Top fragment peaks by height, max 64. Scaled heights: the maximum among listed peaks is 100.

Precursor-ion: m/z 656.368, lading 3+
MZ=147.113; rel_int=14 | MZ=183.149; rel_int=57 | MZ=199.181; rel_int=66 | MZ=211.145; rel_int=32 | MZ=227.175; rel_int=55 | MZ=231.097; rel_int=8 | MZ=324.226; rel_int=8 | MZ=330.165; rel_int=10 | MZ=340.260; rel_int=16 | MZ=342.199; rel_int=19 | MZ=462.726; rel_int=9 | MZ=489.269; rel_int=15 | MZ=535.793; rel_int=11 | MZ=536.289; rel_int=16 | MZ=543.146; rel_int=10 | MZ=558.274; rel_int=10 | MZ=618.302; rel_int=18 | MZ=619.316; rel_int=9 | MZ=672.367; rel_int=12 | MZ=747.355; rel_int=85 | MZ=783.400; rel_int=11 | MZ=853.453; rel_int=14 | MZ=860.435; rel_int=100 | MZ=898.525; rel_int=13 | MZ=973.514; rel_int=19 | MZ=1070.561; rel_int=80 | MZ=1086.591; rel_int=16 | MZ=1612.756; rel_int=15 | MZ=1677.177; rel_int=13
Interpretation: LILLDTEVPILEEAEAAK - 0.99
Modifications: none
Molecular formula: C89H151N19O30
Explained intensity: 78%
Bonds covered: 9 of 17
Source protein: Amidohydrolase-related domain-containing protein (SMACR_02181, A0A8S8ZTF0)
Species: Sordaria macrospora
Precursor neutral mass: 1966.082 Da
Ion assignments:
- 147.113: y1
- 183.149: int PI-CO
- 199.181: a2
- 211.145: int PI
- 227.175: b2
- 231.097: int TE
- 324.226: int PIL
- 330.165: int LDT
- 340.260: b3
- 489.269: y5
- 535.793: y10^2
- 618.302: y6
- 747.355: y7
- 860.435: y8
- 973.514: y9
- 1070.561: y10

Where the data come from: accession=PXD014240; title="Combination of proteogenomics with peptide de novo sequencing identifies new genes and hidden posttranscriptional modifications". The sample analysed here came from Sordaria macrospora. Conditions of this sample: strain: R19027 (wild type); genotype: wild type; genome: PRJNA391581; material: mycelium; time: 7 days; medium: BMM liquid medium; method: trypsin digestion, pH 8. Proteins were subjected to digestion with trypsin.